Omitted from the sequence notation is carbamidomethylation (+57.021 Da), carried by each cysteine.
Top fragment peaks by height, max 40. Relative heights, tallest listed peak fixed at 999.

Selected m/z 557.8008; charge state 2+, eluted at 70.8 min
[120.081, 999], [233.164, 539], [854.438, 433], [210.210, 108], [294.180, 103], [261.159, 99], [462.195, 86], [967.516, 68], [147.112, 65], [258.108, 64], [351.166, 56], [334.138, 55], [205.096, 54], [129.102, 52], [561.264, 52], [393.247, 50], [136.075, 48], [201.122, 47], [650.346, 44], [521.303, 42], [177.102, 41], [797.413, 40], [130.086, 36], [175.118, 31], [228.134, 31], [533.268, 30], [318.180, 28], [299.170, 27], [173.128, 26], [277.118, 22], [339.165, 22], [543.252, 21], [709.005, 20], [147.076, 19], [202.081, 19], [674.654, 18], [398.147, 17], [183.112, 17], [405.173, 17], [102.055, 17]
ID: FLGFEQVFK (0.99)
Calculated monoisotopic mass: 1113.5859 Da | Precursor error: +1.0 ppm | Matched intensity: 84% | Bond coverage: 8 of 8 | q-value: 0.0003 | From protein: Glutamate dehydrogenase (LOC116301251, A0A6P8IH17) | Location: 149-157 | Observed mass: 1113.587 Da | Order not shown by the fragments: none
Ion assignments: immonium F 120.081, a2 233.164, y7 854.438, y2 294.180, b2 261.159, int GFEQ 462.195, y8 967.516, y1 147.112, int EQ 258.108, int GFE 334.138, int GF 205.096, y1-H2O 129.102, y3 393.247, y5 650.346, y4 521.303, int GF-CO 177.102, y6 797.413, y1-NH3 130.086, int QV 228.134, b3 318.180, int FE 277.118, int FEQ 405.173, immonium E 102.055

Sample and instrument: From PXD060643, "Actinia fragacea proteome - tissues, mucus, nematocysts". The biological source of the sample is Actinia fragacea. Experimental condition: material: nematocysts; extract: SDT buffer protein extract, trypsin digest. Peptides were produced with trypsin as the protease. These spectra were measured on Q Exactive HF.